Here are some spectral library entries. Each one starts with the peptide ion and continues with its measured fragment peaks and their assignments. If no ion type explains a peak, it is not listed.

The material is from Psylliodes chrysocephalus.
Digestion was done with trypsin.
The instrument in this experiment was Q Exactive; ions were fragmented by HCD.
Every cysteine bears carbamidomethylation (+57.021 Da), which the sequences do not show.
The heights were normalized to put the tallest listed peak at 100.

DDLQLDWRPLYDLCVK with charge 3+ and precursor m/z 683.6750
147.11	36 [y1];
159.09	18 [imm(W)];
203.07	18 [a2];
231.06	34 [b2];
344.15	23 [b3];
519.30	23 [y4];
582.31	17 [y9^2];
675.36	100 [y10^2];
732.87	50 [y11^2];
789.41	68 [y12^2];
844.92	34 [y13-17^2];
853.44	50 [y13^2];
910.47	26 [y7];
1007.52	17 [y8]
Est. probability: 0.99

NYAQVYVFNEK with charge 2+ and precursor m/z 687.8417
120.08	11 [imm(F)];
129.10	23 [y1-18];
136.08	45 [imm(Y)];
147.11	12 [y1];
200.10	11 [internal-AQ];
250.12	100 [a2];
278.11	58 [b2];
332.12	9 [b3-17];
349.15	33 [b3];
390.20	14 [y3];
537.27	31 [y4];
636.34	17 [y5];
799.40	36 [y6];
898.47	26 [y7];
1009.50	13 [y8-17];
1026.53	15 [y8];
1097.56	30 [y9]
Est. probability: 0.99